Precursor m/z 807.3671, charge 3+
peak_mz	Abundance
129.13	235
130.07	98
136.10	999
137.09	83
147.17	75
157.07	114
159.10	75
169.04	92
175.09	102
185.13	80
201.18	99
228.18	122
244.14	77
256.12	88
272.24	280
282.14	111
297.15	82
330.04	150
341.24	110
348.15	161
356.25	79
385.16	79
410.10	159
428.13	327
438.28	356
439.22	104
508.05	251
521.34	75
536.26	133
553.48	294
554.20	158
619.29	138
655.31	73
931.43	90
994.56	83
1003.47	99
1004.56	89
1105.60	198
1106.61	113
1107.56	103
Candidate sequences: no peptide assigned
Precursor neutral mass: 2419.079 Da

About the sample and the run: The sample material stems from Mus musculus. What were the spectra measured on? Orbitrap Fusion Lumos. Fragment m/z values are accurate only to about 0.5.